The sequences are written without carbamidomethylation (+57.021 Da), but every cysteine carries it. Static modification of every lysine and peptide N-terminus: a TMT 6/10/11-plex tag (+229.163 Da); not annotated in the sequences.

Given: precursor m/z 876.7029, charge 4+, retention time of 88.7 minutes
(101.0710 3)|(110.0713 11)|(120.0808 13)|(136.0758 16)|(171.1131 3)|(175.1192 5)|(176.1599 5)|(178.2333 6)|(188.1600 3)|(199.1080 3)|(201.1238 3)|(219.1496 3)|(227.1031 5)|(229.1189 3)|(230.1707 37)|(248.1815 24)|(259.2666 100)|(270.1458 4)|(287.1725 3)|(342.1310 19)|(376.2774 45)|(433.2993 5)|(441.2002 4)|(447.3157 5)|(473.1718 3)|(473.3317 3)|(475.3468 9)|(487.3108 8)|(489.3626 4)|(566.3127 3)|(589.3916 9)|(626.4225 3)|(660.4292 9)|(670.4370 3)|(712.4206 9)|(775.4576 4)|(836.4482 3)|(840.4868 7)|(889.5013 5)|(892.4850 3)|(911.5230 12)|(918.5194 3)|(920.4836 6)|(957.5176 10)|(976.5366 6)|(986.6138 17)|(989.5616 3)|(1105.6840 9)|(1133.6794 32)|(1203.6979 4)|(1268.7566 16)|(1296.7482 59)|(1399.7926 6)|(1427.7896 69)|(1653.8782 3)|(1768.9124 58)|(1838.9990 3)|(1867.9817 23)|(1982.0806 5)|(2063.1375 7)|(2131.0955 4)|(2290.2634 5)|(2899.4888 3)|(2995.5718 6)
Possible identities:
1. EKGVNFYMPEDVLVADDFSNDANVK - secure, 99%
Modifications: only the fixed ones | Formula: C148[13C]12H246N33[15N]3O49S | Mass error: -2.1 ppm | Protein: Phosphoglycerate kinase (pgk, P40924) | Species: Bacillus subtilis | Order taken from the database: E1-N5, P9-E10, L13-F18
Assignments:
(101.0710 3) n/a|(110.0713 11) n/a|(120.0808 13) immonium F|(136.0758 16) immonium Y|(171.1131 3) internal VA|(175.1192 5) n/a|(176.1599 5) n/a|(178.2333 6) n/a|(188.1600 3) n/a|(199.1080 3) internal PE-CO|(201.1238 3) n/a|(219.1496 3) n/a|(227.1031 5) internal PE|(229.1189 3) n/a|(230.1707 37) cleaved tag|(248.1815 24) n/a|(259.2666 100) n/a|(270.1458 4) n/a|(287.1725 3) n/a|(342.1310 19) internal PED|(376.2774 45) y1|(433.2993 5) n/a|(441.2002 4) internal PEDV|(447.3157 5) n/a|(473.1718 3) internal MPED|(473.3317 3) n/a|(475.3468 9) y2|(487.3108 8) n/a|(489.3626 4) n/a|(566.3127 3) n/a|(589.3916 9) y3|(626.4225 3) n/a|(660.4292 9) y4|(670.4370 3) n/a|(712.4206 9) n/a|(775.4576 4) y5|(836.4482 3) n/a|(840.4868 7) n/a|(889.5013 5) y6|(892.4850 3) n/a|(911.5230 12) n/a|(918.5194 3) n/a|(920.4836 6) n/a|(957.5176 10) n/a|(976.5366 6) y7|(986.6138 17) b5|(989.5616 3) n/a|(1105.6840 9) a6|(1133.6794 32) b6|(1203.6979 4) n/a|(1268.7566 16) a7|(1296.7482 59) b7|(1399.7926 6) a8|(1427.7896 69) b8|(1653.8782 3) b10|(1768.9124 58) b11|(1838.9990 3) n/a|(1867.9817 23) b12|(1982.0806 5) n/a|(2063.1375 7) n/a|(2131.0955 4) n/a|(2290.2634 5) n/a|(2899.4888 3) n/a|(2995.5718 6) n/a

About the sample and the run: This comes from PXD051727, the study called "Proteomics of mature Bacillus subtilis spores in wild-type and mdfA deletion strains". The material is from Bacillus subtilis PY79. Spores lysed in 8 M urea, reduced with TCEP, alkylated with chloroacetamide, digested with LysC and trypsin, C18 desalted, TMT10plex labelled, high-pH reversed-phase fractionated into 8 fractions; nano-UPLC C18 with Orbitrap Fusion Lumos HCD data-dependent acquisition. The proteins were cleaved with trypsin.